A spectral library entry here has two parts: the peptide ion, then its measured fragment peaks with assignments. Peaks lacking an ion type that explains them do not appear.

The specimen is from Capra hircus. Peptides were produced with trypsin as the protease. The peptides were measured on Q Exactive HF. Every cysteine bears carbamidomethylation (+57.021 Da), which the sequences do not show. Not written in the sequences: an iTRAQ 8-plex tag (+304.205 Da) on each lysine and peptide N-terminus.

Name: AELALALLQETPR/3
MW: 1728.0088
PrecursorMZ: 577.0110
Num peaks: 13
175.120 267 y1
255.146 347 y2-NH3
272.173 293 y2
376.247 271 b1
505.290 654 b2
618.373 747 b3
630.324 487 y5
689.412 999 b4
743.405 335 y6
802.484 371 b5
856.495 236 y7
873.536 305 b6
927.514 178 y8
Conf.: near certain, 99%

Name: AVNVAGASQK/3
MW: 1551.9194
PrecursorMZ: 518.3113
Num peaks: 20
101.071 70 imm Q
129.066 62 internal-AG
214.119 70 internal-VN
216.098 61 internal-SQ
305.209 100 tag ion
376.245 433 b1
447.319 38 a2
451.314 292 y1
475.314 290 b2
561.361 69 a3
562.347 90 y2-NH3
579.371 37 y2
589.357 999 b3
660.427 54 a4
666.405 102 y3
688.427 185 b4
759.454 50 b5
794.459 81 y5
816.486 97 b6
865.503 33 y6
Conf.: near certain, 99%

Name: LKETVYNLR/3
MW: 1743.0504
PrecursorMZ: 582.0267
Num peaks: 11
102.055 257 imm E
136.076 534 imm Y
175.119 999 y1
418.291 473 b1
425.799 251 b2++
490.323 275 b3++
565.317 375 y4
664.382 170 y5
720.427 299 b7-NH3++
765.430 322 y6
894.477 212 y7
Conf.: very likely, 90%

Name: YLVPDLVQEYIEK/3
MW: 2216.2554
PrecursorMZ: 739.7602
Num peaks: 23
101.071 171 imm Q
136.076 310 imm Y
213.087 387 internal-PD
228.135 83 internal-VQ
230.114 70 internal-QE-CO
240.099 71 internal-QE-H2O
258.109 156 internal-QE
326.170 197 internal-PDL
425.237 54 internal-LVPD
440.276 67 a1
451.314 307 y1
468.272 459 b1
562.345 92 y2-H2O
580.357 364 y2
581.356 704 b2
652.430 113 a3
680.424 999 b3
693.440 161 y3
856.505 102 y4
892.504 482 b5
985.548 56 y5
1005.586 290 b6
1104.655 118 b7
Conf.: near certain, 99%

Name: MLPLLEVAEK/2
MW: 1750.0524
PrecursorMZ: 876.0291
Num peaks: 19
183.150 81 internal-LP-CO
211.144 114 internal-LP
243.135 34 internal-LE
305.209 189 tag ion
408.254 171 a1
436.249 999 b1
451.314 168 y1
453.270 115 internal-PLLE
521.338 143 a2
549.334 356 b2
552.338 41 internal-PLLEV
580.357 64 y2
651.392 143 y3
750.460 60 y4
759.473 107 b4
872.553 46 b5
879.505 40 y5
1001.594 69 b6
1202.725 52 y8
Conf.: near certain, 99%

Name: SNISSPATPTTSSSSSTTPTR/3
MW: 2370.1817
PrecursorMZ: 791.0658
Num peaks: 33
141.102 257 internal-PA-CO
169.097 433 internal-PA
171.113 369 internal-TP-CO
175.119 252 y1
181.097 326 internal-TP-H2O
185.092 234 internal-SP
199.108 455 internal-TP
252.136 165 internal-PAT-H2O
270.145 302 internal-PAT
356.191 326 y3-NH3
373.221 444 y3
392.242 261 b1
506.283 999 b2
575.316 172 y5
591.370 280 a3
619.367 740 b3
662.349 215 y6
688.386 306 b4-H2O
706.397 528 b4
749.383 443 y7
765.435 243 a5
775.420 836 b5-H2O
793.431 899 b5
836.411 477 y8
923.441 532 y9
961.522 485 b7
1010.469 699 y10
1044.552 173 b8-H2O
1062.569 348 b8
1111.527 604 y11
1212.564 413 y12
1291.596 193 y13-H2O
1309.619 848 y13
Conf.: near certain, 99%